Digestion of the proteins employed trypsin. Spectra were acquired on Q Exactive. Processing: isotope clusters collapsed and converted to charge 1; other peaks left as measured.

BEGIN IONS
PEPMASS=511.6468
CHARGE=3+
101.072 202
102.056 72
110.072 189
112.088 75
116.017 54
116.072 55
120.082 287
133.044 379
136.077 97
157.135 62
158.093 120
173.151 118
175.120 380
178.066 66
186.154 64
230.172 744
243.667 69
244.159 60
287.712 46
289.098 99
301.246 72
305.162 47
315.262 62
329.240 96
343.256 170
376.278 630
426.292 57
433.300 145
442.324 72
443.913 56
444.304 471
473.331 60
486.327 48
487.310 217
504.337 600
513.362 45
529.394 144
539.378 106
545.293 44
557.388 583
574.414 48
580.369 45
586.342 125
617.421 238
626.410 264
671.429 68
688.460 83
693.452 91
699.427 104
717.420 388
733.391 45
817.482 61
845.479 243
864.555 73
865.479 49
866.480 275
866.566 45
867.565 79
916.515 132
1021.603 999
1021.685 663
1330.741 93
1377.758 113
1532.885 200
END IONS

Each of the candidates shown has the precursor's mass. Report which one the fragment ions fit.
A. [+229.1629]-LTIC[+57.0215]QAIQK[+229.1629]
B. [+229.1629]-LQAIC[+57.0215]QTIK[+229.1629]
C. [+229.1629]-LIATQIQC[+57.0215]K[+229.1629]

[+229.1629]-LTIC[+57.0215]QAIQK[+229.1629] (A). Matched b and y ions per candidate: 10 for A, 2 for B and 2 for C.

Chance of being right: 99%
Ion assignments: Imm-Q at 101.072, Imm-C(cam) at 133.044, whole tag at 230.172, y2-NH3(2+) at 244.159, a1 at 315.262, b1 at 343.256, y1 at 376.278, b2-H2O at 426.292, b2 at 444.304, y2-H2O at 486.327, y2-NH3 at 487.310, y2 at 504.337, a3 at 529.394, b3-H2O at 539.378, b3 at 557.388, y3 at 617.421, y4-NH3 at 671.429, y4 at 688.460, b4 at 717.420, a5 at 817.482, b5 at 845.479, b6 at 916.515